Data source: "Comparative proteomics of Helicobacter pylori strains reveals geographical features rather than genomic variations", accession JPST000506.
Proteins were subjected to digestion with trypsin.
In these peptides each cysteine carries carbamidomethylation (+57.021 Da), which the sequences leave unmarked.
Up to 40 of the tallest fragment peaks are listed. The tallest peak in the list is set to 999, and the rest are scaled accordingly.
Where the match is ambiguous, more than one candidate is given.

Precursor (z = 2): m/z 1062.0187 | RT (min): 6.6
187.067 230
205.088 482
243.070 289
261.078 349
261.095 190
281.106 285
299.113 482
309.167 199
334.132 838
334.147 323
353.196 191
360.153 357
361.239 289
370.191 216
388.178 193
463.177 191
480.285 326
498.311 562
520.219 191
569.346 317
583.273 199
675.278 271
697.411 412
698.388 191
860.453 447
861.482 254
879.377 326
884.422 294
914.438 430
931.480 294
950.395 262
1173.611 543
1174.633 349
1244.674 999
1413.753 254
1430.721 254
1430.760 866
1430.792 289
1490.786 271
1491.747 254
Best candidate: FGEMEVWALEAYGAAHTLK - 0.90
PTMs: none
Cleavages seen: 9 of 18
Organism: Helicobacter pylori
Precursor neutral mass: 2122.023 Da
Order not shown by the fragments: F1-E3, M4-V6, L9-A11, G13-A14, T17-K19
Interpreted peaks: 1244.674 -> y12 | 1430.760 -> y13 | 498.311 -> y4 | 1173.611 -> y11 | 860.453 -> y8 | 697.411 -> y7 | 879.377 -> b7 | 480.285 -> y4-H2O | 334.147 -> b3 | 569.346 -> y5 | 361.239 -> y3 | 675.278 -> b6-H2O | 950.395 -> b8 | 1413.753 -> y13-NH3 | 261.095 -> internal EM